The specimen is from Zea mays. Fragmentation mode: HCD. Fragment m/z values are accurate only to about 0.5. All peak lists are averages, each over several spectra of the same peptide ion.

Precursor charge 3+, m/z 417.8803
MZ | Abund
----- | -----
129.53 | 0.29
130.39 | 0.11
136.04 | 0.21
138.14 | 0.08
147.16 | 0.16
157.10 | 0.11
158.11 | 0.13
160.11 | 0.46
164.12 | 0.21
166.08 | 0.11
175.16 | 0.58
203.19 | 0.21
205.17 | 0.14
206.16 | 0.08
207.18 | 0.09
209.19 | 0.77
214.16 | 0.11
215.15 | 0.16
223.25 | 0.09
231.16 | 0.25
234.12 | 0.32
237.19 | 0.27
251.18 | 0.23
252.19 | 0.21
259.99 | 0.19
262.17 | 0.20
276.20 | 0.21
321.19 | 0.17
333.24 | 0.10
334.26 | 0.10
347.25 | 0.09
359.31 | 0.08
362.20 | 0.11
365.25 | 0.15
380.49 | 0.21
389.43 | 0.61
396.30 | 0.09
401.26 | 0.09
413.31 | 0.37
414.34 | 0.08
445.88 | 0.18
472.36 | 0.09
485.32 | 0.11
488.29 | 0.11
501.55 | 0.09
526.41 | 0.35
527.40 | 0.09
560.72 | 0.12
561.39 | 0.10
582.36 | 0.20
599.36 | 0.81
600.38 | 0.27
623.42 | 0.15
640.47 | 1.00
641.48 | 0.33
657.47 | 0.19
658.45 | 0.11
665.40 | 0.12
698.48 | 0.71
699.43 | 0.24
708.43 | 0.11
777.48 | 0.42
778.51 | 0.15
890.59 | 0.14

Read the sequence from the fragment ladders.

With m/z 417.8803 and charge 3+, the precursor has a neutral mass of 1250.619 Da.

y series, C-terminal end first, starting from the mass of water plus a proton (19.018):
y1 175.16: +156.14 = R
y2 276.20: +101.04 = T
y3 413.31: +137.11 = H
y4 526.41: +113.10 = L/I
y5 640.47: +114.06 = N
y6 777.48: +137.01 = H
y7 890.59: +113.11 = L/I
MH+ - last y ion: 361.04 = a gap (residues unknown)

Reading, N- to C-terminus: <gap 361.04>LHNLHTR (unresolved stretches are given as masses). Each L may be isoleucine.

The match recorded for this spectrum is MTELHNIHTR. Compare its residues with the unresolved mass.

- MTE: calculated 361.131, observed 361.04
Its calculated mass is 1250.619 Da, and the precursor gives 1250.619.

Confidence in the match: 0.99
Fragment assignments: y1 175.16; a2 205.17; y3²⁺ 207.18; b2-H2O 215.15; y2 276.20; b3 362.20; y6²⁺ 389.43; y3-NH3 396.30; y3 413.31; y3 M+1 414.34; y7²⁺ 445.88; y4 526.41; y4 M+1 527.40; y5-NH3 623.42; y5 640.47; y5 M+1 641.48; b6-H2O 708.43; y6 777.48; y6 M+1 778.51; y7 890.59